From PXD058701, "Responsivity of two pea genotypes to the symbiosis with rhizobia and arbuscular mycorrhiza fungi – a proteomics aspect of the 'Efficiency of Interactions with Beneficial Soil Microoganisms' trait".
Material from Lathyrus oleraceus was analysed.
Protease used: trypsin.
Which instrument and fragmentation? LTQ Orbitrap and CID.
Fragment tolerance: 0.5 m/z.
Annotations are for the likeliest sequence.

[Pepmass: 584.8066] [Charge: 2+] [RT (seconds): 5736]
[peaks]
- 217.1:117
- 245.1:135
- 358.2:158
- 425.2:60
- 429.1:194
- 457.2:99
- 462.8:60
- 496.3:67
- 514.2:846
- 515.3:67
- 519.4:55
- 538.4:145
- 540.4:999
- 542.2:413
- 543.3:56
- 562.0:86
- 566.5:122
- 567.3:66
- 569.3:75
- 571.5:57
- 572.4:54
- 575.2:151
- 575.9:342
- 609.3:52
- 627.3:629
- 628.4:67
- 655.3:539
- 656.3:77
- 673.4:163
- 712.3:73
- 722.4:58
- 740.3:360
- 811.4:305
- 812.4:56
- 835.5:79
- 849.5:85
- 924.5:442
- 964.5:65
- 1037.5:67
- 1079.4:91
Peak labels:
a2 217.1
b2 245.1
b3 358.2
b8++ 425.2
b4 429.1
y4 457.2
y9++ 462.8
y5-H2O 496.3
y5 514.2
y5 M+1 515.3
y10++ 519.4
b10++ 540.4
b5 542.2
b5 M+1 543.3
p-H2O++ 575.9
y6-H2O 609.3
y6 627.3
y6 M+1 628.4
b6 655.3
b6 M+1 656.3
b7 712.3
y7-H2O 722.4
y7 740.3
y8 811.4
y8 M+1 812.4
b8 849.5
y9 924.5
b9 964.5
y10 1037.5
b10 1079.4
Assignment: MLLAILGHDDA, very strong, 99%
Formula: C51H85N13O16S
Precursor error: +2.4 ppm
Bond coverage: 10 of 10
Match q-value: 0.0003
Taxon: Pisum sativum
Neutral mass: 1167.599 Da
Residues whose order the peaks leave open: none